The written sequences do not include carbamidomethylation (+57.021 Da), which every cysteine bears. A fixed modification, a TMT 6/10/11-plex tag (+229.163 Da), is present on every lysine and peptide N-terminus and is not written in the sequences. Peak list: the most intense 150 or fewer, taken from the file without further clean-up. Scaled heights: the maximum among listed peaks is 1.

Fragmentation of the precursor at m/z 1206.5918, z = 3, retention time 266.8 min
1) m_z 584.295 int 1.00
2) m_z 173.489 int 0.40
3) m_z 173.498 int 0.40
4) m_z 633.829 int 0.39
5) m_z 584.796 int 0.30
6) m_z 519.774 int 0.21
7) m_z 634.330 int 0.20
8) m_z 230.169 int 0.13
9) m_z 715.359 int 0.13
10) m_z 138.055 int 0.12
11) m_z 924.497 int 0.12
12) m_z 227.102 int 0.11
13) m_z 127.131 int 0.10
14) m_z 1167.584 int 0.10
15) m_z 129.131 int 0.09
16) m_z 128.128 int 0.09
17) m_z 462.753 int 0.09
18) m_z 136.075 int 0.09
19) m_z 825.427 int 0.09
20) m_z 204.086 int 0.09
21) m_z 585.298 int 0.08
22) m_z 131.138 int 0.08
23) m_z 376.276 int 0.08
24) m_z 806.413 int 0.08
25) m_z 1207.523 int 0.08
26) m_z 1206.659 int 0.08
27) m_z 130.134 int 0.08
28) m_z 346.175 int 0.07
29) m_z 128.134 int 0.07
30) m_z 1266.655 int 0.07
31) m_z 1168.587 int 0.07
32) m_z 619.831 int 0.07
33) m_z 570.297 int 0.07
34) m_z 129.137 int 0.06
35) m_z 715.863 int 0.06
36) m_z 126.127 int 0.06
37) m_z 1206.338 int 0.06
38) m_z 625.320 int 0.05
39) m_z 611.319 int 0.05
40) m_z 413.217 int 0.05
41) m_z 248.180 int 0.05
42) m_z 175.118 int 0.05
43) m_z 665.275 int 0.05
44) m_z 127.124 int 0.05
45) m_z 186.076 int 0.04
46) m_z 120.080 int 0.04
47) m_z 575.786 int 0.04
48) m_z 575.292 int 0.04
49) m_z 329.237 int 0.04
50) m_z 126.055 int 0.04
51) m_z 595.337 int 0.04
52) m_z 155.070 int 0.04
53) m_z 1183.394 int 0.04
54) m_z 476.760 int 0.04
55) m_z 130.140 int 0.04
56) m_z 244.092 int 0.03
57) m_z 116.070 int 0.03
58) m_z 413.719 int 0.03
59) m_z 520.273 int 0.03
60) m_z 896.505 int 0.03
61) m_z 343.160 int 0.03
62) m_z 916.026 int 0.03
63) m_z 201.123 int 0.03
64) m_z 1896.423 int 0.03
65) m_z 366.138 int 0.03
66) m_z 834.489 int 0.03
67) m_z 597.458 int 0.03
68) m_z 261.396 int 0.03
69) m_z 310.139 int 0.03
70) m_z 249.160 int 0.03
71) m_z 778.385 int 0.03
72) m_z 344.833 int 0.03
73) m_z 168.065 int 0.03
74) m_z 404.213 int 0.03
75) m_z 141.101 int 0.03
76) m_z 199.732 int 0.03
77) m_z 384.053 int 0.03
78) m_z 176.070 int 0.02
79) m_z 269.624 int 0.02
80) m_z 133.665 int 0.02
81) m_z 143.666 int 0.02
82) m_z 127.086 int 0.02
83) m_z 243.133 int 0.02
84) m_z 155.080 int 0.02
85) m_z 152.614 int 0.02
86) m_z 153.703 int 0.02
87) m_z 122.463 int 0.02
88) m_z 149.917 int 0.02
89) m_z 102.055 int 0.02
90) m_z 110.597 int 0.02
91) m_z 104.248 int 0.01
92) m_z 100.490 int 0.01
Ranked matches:
1) HLDTEVNEVYISLLPAPPDPEEEEEAAGVEP [fairly high]
Mods: only the fixed ones; Elemental formula: C157[13C]4H246N35[15N]O58; Precursor mass error: +0.7 ppm; Cleavages seen: 8 of 30; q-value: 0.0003; Residues the ladder does not order: H1-D3, T4-E5, I11-E30
Fragment ions: imm E at 102.055, y1 at 116.070, tag reporter at 126.127, tag reporter at 127.124, tag reporter at 127.131, tag reporter at 128.128, tag reporter at 128.134, tag reporter at 129.131, tag reporter at 129.137, tag reporter at 130.134, tag reporter at 130.140, tag reporter at 131.138, imm Y at 136.075, internal-IS at 201.123, y2-H2O at 227.102, cleaved tag at 230.169, internal-NE at 244.092, internal-PPD at 310.139, internal-EVN at 343.160, b5-H2O²⁺ at 404.213, b5²⁺ at 413.217, b5²⁺ 13C at 413.719, b6²⁺ at 462.753, b7²⁺ at 519.774, b7²⁺ 13C at 520.273, b8-H2O²⁺ at 575.292, b8-NH3²⁺ at 575.786, b8²⁺ at 584.295, b8²⁺ 13C at 584.796, b8²⁺ 13C2 at 585.298, b3 at 595.337, b9-NH3²⁺ at 625.320, b9²⁺ at 633.829, b9²⁺ 13C at 634.330, internal-PPDPEE at 665.275, b10²⁺ at 715.359, b10²⁺ 13C at 715.863, b12-H2O²⁺ at 806.413, b5 at 825.427, a6 at 896.505, b6 at 924.497, b8 at 1167.584, b8 13C at 1168.587, b9 at 1266.655

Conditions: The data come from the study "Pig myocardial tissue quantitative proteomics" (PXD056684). The analysed material came from Sus scrofa domesticus. Conditions of this sample: strain: Large White; material: myocardial tissue. The peptides result from digestion with trypsin. Precursors were fragmented using HCD; instrument: Orbitrap Fusion.